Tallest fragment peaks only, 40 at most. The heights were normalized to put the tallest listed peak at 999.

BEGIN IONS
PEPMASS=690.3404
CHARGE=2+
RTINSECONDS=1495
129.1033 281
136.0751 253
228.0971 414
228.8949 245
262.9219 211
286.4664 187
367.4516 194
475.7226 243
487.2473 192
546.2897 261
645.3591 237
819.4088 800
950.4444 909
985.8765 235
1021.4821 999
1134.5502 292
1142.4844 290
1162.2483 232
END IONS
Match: ASSLAMC(pam)VELER
Confidence: good, 90%
Molecular formula: C56H98N16O20S2; Monoisotopic mass: 1378.6585 Da; Error: +5.6 ppm; Matched intensity: 64%; Bond coverage: 6 of 11; From protein: Methylenetetrahydrofolate reductase (CPZ25_011925, A0A4P9C984); Position in protein: 61-72; Stretches of unproven order: A1-S3, E9-R12
Peak assignments: 1021.4821 -> y8, 950.4444 -> y7, 819.4088 -> y6, 228.0971 -> b3-H2O, 1134.5502 -> y9, 546.2897 -> y4, 475.7226 -> y7²⁺, 645.3591 -> y5

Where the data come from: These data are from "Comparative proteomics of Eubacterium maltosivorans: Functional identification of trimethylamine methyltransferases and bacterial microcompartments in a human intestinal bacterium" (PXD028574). Species of origin: Eubacterium maltosivorans. Experimental condition: material: cells; medium: basal medium with 2.5 g/L peptone and 2.5 g/L yeast extract; time: late exponential phase. Digest: trypsin. Fragment spectra were generated by HCD and measured on Orbitrap Exploris 480.